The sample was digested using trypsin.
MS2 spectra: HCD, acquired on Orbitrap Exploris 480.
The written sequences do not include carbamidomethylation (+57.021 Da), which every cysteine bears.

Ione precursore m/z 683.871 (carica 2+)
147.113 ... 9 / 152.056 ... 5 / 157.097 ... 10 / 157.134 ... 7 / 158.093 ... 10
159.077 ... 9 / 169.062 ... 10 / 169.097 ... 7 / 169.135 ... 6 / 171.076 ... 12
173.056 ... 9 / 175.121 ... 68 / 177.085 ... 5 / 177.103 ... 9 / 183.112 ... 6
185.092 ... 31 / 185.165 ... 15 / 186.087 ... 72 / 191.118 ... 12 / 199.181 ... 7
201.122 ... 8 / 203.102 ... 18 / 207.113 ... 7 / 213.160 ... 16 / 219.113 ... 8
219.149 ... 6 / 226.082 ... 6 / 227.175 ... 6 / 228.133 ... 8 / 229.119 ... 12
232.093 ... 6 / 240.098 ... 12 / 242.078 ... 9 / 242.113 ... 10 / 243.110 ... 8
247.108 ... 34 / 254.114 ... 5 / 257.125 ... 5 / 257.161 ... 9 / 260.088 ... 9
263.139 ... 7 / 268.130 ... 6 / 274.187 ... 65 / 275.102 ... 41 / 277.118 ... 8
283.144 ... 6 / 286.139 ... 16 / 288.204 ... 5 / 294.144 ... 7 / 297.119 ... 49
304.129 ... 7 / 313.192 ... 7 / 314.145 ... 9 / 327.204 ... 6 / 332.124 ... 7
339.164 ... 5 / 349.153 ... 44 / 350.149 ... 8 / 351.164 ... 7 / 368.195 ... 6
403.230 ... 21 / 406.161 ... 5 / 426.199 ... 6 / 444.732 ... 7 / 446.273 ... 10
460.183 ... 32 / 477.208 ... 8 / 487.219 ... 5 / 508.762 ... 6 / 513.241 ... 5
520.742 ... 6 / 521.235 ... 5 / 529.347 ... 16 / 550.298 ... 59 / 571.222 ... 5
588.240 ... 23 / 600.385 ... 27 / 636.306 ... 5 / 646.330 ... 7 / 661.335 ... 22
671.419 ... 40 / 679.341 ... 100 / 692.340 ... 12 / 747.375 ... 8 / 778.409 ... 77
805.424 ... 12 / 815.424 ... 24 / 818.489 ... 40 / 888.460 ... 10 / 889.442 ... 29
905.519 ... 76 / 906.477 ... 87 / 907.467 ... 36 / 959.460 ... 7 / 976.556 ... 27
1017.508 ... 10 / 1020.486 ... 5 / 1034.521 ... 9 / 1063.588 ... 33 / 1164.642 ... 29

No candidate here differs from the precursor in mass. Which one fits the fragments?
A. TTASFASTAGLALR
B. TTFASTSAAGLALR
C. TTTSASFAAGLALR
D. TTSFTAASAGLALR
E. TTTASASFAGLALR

(C)
Matched ions (b and y): 6 for A, 7 for B, 11 for C, 6 for D and 8 for E.

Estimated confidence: very strong, 99%
Identified fragments: 175.121: y1 +R | 288.204: y2 +L | 529.347: y5 +GLA | 600.385: y6 +A | 671.419: y7 +A | 818.489: y8 +F | 905.519: y9 +S | 976.556: y10 +A | 1063.588: y11 +S | 1164.642: y12 +T | 203.102: b2 +TT | 158.093: y1-NH3 | 185.092: b2-H2O | 286.139: b3-H2O